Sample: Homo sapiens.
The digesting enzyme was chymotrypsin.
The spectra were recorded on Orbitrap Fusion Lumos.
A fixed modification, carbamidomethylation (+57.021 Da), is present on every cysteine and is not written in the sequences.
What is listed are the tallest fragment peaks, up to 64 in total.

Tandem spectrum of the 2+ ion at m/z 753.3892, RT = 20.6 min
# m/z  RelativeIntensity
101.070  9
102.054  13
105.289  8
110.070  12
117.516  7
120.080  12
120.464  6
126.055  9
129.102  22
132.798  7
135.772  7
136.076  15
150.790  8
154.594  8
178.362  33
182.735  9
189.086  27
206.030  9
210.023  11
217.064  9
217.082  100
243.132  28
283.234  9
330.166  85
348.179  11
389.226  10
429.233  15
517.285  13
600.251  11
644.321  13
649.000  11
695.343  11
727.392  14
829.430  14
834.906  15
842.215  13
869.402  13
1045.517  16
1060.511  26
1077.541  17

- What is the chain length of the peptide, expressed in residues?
  The peptide is 14 residues long.

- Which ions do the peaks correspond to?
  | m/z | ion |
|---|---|
| 348.179 | y3 +SEL |
| 1077.541 | y10 |
| 217.082 | b2 +SE |
| 330.166 | b3 +L |
| 429.233 | b4 +V |
| 644.321 | b6 +QS |
| 829.430 | b8 +GK |
| 1045.517 | b10 +SE |
| 243.132 | y2-H2O |
| 1060.511 | y10-NH3 |
| 189.086 | a2 |
| 101.070 | imm. Q |
| 102.054 | imm. E |

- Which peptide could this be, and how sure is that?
  #1 SELVQSGKSEISEL | 99%

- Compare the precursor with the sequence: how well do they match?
  Error +1.2 ppm vs. calculated m/z 753.3883.

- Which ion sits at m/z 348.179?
  The m/z 348.179 peak is y3, meaning the last 3 residues (SEL), charge 1+.